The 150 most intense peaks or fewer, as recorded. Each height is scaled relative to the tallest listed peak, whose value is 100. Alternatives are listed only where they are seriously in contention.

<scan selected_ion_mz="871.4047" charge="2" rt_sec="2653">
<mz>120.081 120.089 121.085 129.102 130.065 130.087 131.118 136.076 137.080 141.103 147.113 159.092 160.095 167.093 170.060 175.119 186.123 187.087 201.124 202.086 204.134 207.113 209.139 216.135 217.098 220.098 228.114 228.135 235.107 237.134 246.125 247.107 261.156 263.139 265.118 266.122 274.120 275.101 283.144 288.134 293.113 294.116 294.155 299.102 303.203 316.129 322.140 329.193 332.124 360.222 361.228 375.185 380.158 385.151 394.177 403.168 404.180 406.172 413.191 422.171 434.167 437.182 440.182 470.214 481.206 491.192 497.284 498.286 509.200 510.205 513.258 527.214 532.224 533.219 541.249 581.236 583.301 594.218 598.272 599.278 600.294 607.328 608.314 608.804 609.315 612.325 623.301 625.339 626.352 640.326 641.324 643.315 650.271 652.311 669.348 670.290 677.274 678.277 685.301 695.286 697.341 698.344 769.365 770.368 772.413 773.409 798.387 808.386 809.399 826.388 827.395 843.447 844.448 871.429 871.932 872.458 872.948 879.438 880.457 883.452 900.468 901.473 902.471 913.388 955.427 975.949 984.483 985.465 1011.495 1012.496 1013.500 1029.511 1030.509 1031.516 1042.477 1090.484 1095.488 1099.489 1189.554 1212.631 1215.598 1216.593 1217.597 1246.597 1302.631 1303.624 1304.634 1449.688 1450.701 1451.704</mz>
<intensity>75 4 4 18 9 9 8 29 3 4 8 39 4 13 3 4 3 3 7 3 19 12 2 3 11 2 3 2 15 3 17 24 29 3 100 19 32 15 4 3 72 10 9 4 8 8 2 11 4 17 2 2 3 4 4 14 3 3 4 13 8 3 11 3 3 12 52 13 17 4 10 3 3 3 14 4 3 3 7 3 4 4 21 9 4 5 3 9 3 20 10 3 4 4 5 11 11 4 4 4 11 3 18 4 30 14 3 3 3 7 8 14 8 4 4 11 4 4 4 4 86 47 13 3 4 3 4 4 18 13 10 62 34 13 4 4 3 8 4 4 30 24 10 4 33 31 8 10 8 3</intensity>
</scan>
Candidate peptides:
  EYFSWEGAFQH(cam)VGK (confidence 0.70)
Neutral mass: 1740.795 Da
Marked peaks:
m/z 120.081: F immonium
m/z 121.085: F immonium iso1
m/z 129.102: y(1)-H2O
m/z 130.087: y(1)-NH3
m/z 136.076: Y immonium
m/z 137.080: Y immonium iso1
m/z 147.113: y(1)
m/z 159.092: W immonium
m/z 160.095: W immonium iso1
m/z 186.123: y(2)-H2O
m/z 204.134: y(2)
m/z 207.113: internal FS-CO
m/z 217.098: internal FS-H2O
m/z 235.107: internal FS
m/z 246.125: internal SW-CO
m/z 265.118: a(2)
m/z 266.122: a(2) iso1
m/z 274.120: internal SW
m/z 275.101: b(2)-H2O
m/z 288.134: internal WE-CO
m/z 293.113: b(2)
m/z 294.116: b(2) iso1
m/z 294.155: internal H(cam)V
m/z 303.203: y(3)
m/z 316.129: internal WE
m/z 422.171: b(3)-H2O
m/z 440.182: b(3)
m/z 470.214: internal FQH(cam)
m/z 497.284: y(4)
m/z 498.286: y(4) iso1
m/z 509.200: b(4)-H2O
m/z 510.205: b(4)-H2O iso1
m/z 527.214: b(4)
m/z 541.249: internal AFQH(cam)
m/z 608.314: y(5)-NH3
m/z 609.315: y(5)-NH3 iso1
m/z 625.339: y(5)
m/z 695.286: b(5)-H2O
m/z 772.413: y(6)
m/z 843.447: y(7)
m/z 844.448: y(7) iso1
m/z 900.468: y(8)
m/z 901.473: y(8) iso1
m/z 902.471: y(8) iso2
m/z 1011.495: y(9)-H2O
m/z 1012.496: y(9)-H2O iso1
m/z 1013.500: y(9)-H2O iso2
m/z 1029.511: y(9)
m/z 1030.509: y(9) iso1
m/z 1031.516: y(9) iso2
m/z 1215.598: y(10)
m/z 1216.593: y(10) iso1
m/z 1217.597: y(10) iso2
m/z 1302.631: y(11)
m/z 1303.624: y(11) iso1
m/z 1304.634: y(11) iso2
m/z 1449.688: y(12)
m/z 1450.701: y(12) iso1
m/z 1451.704: y(12) iso2

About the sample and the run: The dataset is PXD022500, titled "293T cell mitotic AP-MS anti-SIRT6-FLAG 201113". The sample is from Homo sapiens. Experimental condition: strain: HEK293T; material: cells; treatment: paclitaxel (mitotic arrest); time: mitosis; medium: DMEM with 10% fetal bovine serum; extract: anti-FLAG immunoprecipitation, in-gel digest. Enzyme: trypsin. Instrument: Q Exactive HF (fragmentation by HCD).